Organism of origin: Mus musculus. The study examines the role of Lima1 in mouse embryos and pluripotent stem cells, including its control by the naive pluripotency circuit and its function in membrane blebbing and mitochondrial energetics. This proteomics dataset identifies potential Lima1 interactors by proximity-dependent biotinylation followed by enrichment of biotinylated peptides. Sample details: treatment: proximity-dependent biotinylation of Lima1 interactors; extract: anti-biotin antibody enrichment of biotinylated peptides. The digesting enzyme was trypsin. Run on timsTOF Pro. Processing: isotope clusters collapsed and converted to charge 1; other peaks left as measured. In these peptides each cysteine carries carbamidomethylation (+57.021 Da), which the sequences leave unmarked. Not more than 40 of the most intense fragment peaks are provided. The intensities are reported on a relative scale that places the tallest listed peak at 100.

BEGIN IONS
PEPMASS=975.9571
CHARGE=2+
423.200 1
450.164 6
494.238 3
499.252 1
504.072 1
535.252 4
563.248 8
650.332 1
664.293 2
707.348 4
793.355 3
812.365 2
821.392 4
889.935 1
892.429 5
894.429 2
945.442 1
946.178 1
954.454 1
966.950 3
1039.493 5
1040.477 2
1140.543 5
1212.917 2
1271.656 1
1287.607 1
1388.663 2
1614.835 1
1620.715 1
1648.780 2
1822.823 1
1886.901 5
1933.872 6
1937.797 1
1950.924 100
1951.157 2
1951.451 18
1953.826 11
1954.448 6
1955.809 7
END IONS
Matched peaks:
y(3) 423.200
b(4) 450.164
y(4) 494.238
b(5)-CH4SO 499.252
a(5) 535.252
b(5) 563.248
y(6) 650.332
b(6) 664.293
y(7) 707.348
b(7)-H2O 793.355
y(8) 821.392
y(9) 892.429
parent-H2O++ 966.950
y(10) 1039.493
y(11) 1140.543
y(12) 1287.607
y(13) 1388.663
y(15) 1648.780
Best match: SSQM(+15.99)ITFTFANGGVATM(+15.99)R
Est. probability: 99%
Theoretical neutral mass: 1949.8975 Da; Mass error: +1.1 ppm; Intensity explained: 26%; Cleavages seen: 12 of 17; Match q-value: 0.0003; Protein match: Phosphopentomutase (Pgm2, Q7TSV4); Observed mass: 1949.900 Da; Stretches of unproven order: S1-Q3, G13-V14, T16-R18